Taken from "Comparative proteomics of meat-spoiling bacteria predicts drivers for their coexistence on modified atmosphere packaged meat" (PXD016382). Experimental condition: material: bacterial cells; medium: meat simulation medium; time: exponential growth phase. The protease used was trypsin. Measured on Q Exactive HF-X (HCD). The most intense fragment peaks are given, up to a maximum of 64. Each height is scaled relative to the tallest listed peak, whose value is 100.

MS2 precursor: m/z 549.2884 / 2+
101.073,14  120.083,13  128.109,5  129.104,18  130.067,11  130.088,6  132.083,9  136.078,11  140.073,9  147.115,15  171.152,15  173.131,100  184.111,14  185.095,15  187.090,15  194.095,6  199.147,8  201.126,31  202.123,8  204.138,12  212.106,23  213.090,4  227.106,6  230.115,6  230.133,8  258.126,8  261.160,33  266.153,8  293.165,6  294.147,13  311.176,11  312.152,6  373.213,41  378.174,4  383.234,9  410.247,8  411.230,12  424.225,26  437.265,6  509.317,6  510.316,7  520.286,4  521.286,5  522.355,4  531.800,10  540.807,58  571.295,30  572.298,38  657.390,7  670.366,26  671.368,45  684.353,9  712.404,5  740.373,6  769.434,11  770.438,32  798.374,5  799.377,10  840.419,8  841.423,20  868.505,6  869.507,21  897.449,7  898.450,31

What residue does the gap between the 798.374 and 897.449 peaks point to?
Gap 99.075: valine (V), residue mass 99.068.

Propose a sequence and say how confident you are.
TVVDYFPEK (99%)

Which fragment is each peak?
immonium F at 120.083; y1-H2O at 129.104; y1-NH3 at 130.088; immonium Y at 136.078; y1 at 147.115; a2 at 173.131; b2 at 201.126; y3 at 373.213; VDY internal at 378.174; y4 at 520.286; y6 at 798.374; y7 at 897.449
Looks chimeric with: QTVVVFYGGK (2+, m/z 549.31): y2 at 204.138; b2 at 230.115; y3 at 261.160; y4 at 424.225; y5 at 571.295; y6 at 670.366; y7 at 769.434; y8 at 868.505